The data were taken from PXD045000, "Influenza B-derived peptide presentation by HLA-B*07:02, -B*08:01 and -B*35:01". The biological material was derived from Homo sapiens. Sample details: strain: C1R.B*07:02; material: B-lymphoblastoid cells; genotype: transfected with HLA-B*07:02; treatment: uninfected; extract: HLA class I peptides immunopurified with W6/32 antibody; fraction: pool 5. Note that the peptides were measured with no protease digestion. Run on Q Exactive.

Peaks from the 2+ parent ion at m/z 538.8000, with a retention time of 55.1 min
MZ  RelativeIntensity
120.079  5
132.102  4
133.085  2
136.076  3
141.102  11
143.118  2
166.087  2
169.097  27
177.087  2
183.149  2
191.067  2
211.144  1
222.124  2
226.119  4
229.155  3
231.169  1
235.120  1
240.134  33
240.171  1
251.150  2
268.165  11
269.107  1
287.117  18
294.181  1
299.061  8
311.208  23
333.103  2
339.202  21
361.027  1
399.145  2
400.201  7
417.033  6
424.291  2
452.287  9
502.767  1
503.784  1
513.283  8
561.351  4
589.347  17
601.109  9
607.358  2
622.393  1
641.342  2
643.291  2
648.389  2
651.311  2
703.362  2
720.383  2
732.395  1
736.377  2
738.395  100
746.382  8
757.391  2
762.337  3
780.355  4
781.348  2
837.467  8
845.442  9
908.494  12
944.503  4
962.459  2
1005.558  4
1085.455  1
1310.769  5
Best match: APAVPQLLHM (confident, 99%)
Calculated mass: 1075.5848 Da | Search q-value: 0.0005 | Protein match: Nuclear factor NF-kappa-B p100 subunit (NFKB2, Q00653) | Position in protein: 586-595 | Precursor neutral mass: 1075.585 Da
Assigned peaks:
y2 287.117
y3 400.201
y4 513.283
y5 641.342
y6 738.395
y7 837.467
y8 908.494
y9 1005.558
b2 169.097
b3 240.134
b4 339.202
y2-H2O 269.107
b3-H2O 222.124
a2 141.102
a4 311.208
internal-PQ 226.119
internal-LH 251.150
internal-PAV 268.165
internal-PQLL 452.287
internal-PQLLH 589.347